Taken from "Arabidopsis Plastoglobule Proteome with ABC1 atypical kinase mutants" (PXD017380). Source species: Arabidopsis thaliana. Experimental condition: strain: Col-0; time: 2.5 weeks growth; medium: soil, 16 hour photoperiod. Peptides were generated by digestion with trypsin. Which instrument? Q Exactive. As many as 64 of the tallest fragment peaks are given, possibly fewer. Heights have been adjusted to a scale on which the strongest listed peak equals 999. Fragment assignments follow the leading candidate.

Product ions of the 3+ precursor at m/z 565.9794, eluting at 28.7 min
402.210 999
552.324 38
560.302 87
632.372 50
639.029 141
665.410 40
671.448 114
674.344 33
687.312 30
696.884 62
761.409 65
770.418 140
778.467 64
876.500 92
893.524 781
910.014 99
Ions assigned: 402.210 y6(2+), 770.418 y13(2+), 552.324 b5, 665.410 b6, 893.524 b8, 632.372 b11(2+), 696.884 b12(2+), 761.409 b13(2+), 687.312 y5-NH3, 876.500 b8-NH3, 560.302 prec-NH3(3+)
Candidates:
- RPNIAIIDVRDEER | almost certain
Precursor error: +5.9 ppm
Matched intensity: 84%
Bond coverage: 7 of 13